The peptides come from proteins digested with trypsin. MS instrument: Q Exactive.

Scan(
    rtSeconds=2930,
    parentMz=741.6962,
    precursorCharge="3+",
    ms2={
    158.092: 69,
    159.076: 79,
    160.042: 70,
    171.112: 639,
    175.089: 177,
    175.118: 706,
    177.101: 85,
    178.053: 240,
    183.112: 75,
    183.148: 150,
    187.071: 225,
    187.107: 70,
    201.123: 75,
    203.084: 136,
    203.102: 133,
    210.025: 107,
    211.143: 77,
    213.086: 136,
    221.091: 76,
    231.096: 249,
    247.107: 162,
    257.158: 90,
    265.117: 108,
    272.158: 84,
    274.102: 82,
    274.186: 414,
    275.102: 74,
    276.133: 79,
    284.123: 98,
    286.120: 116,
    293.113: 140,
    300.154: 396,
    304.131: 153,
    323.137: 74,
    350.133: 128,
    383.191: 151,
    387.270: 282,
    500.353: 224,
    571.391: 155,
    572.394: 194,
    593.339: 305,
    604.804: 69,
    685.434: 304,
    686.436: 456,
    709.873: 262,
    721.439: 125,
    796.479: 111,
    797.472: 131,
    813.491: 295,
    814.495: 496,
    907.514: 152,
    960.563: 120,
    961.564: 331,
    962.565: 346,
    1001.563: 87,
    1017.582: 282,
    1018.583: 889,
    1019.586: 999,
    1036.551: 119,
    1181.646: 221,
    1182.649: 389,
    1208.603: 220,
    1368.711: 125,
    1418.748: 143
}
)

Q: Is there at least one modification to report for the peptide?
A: Nope.

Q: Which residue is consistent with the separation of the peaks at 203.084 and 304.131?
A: The distance between the peaks is 101.047, which fits the residue mass of threonine (T), 101.048.

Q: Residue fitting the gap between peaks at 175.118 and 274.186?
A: The step is 99.068; valine (V) has residue mass 99.068 and matches it.

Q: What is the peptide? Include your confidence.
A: MATEVSADPLGDEWKGYVVR [99%]

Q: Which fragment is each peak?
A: y1-17 (158.092) | a2 (175.089) | y1 (175.118) | b2 (203.084) | y2-17 (257.158) | int. SAD (274.102) | y2 (274.186) | a3 (276.133) | int. ADP (284.123) | b3-18 (286.120) | b3 (304.131) | int. DPLG (383.191) | y5 (593.339) | y10(2+) (604.804) | y12(2+) (709.873) | y6 (721.439) | y7 (907.514) | y8 (1036.551) | y10 (1208.603) | y12 (1418.748)

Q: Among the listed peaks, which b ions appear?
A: b2 and b3.

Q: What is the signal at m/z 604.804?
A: At m/z 604.804: y10(2+), corresponding to the last 10 residues (GDEWKGYVVR), charge 2+.

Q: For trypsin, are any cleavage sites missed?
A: No cut occurred after K15, so the count is 1.